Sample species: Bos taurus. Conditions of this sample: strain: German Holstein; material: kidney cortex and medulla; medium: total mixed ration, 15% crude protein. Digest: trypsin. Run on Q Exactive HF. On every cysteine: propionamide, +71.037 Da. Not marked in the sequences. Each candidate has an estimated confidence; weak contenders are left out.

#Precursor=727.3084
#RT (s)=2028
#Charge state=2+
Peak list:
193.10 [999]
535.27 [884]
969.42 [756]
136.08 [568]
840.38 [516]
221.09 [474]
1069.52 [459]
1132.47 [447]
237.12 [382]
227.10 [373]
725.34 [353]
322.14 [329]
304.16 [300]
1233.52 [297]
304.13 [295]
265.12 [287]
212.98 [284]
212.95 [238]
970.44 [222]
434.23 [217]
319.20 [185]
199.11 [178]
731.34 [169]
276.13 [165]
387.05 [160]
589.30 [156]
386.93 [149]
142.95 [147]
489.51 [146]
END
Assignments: y3 at 319.20, y4 at 434.23, y6 at 725.34, y7 at 840.38, y8 at 969.42, y9 at 1132.47, y10 at 1233.52, b2 at 221.09, b3 at 322.14, b3-H2O at 304.13, a2 at 193.10, internal YT-CO at 237.12, internal YT at 265.12, imm Y at 136.08
Peptide candidates:
* GYTYEDYQDTAK, confident
Mods: none
Monoisotopic mass: 1452.6045 Da
Precursor mass error: -1.6 ppm
Explained intensity: 60%
Backbone bonds with an ion: 7 of 11
Neutral mass: 1452.602 Da
Order taken from the database: G1-Y2, Y7-Q8, T10-K12